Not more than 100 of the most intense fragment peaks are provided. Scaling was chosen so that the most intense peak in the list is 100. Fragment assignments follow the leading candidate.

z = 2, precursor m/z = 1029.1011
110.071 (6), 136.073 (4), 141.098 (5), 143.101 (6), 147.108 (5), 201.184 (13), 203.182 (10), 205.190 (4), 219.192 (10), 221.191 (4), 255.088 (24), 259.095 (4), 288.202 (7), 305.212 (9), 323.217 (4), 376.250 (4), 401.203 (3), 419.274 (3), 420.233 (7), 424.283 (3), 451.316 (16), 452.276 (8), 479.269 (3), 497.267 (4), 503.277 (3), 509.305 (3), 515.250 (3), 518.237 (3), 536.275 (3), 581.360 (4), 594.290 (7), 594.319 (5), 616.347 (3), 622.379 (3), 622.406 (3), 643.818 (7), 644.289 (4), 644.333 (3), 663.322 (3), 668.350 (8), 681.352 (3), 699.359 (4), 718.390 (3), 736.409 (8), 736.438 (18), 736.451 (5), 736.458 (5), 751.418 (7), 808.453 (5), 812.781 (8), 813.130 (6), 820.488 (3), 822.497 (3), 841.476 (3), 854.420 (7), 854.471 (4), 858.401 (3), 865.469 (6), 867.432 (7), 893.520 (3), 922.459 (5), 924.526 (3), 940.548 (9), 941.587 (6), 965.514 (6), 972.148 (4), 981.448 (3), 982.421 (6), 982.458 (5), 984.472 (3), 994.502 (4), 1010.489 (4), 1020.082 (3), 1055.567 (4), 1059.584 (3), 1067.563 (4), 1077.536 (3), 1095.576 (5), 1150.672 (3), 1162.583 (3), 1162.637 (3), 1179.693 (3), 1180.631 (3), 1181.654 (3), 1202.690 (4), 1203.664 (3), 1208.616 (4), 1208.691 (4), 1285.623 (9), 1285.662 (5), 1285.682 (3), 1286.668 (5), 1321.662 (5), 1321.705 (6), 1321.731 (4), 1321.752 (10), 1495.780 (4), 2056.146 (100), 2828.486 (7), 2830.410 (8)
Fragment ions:
451.316: y1
736.438: y4
718.390: y11^2+
452.276: b1
509.305: b2
622.379: b3
751.418: b4
808.453: b5
865.469: b6
994.502: b7
1095.576: b8
1321.731: b10
616.347: y9-H2O^2+
1077.536: b8-H2O
424.283: a1
1067.563: a8
1020.082: precursor-H2O^2+
305.212: intact tag
Best hit: [+304.2054]-FGLEGGETLIPGMK[+304.2054], very high, 99%
Calculated monoisotopic mass: 2056.1488 Da | Matched intensity: 17% | Bonds covered: 10 of 13 | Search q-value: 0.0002 | Stretches of unproven order: P11-M13

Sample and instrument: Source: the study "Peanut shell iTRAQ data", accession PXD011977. This one is from Arachis hypogaea. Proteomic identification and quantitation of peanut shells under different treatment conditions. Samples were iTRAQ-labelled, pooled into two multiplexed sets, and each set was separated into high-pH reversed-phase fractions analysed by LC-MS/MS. The sample: run type: fraction series; material: shell; extract: high-pH reversed-phase peptide fraction; itraq channels: mixed treatment conditions. Proteolysis: trypsin. The mass spectrometer used for acquisition was TripleTOF 5600.